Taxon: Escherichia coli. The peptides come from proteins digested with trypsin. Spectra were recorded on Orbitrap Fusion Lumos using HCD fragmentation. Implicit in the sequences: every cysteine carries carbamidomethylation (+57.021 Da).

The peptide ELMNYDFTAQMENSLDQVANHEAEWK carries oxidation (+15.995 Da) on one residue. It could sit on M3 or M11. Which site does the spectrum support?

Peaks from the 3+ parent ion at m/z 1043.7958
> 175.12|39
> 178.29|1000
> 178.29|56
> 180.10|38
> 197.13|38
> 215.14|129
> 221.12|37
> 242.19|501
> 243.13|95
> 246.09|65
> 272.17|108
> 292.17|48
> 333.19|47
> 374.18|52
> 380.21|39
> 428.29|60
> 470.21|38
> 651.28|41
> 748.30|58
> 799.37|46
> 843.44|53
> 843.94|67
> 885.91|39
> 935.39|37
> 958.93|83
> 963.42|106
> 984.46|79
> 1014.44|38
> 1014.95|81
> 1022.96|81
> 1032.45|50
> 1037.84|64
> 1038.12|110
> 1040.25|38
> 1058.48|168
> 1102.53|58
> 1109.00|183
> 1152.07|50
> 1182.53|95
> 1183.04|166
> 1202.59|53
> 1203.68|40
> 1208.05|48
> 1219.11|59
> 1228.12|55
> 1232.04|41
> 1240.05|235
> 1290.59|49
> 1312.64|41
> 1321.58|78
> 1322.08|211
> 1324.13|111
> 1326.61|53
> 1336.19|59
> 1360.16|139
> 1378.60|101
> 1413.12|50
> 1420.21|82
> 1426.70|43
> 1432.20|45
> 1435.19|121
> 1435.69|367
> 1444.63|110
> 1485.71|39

Site = M11; peptide = ELMNYDFTAQM(+15.99)ENSLDQVANHEAEWK. y18^2+ at 1058.48, y19^2+ at 1109.00 and y21^2+ at 1240.05 can be explained by M11 but not by M3.

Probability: 0.99
Fragment annotation: a2 (215.14), b2 (243.13), y2 (333.19), b3 (374.18), b4-H2O (470.21), b5 (651.28), b6-H2O (748.30), y6 (799.37), y16^2+ (958.93), y8 (984.46), y17^2+ (1022.96), precursor-NH3^3+ (1038.12), y18^2+ (1058.48), y19^2+ (1109.00), y20^2+ (1182.53), y20^2+ isotope (1183.04), y21-CH4SO^2+ (1208.05), y21^2+ (1240.05), y22^2+ (1321.58), y22^2+ isotope (1322.08), y11 (1326.61), y23^2+ (1378.60)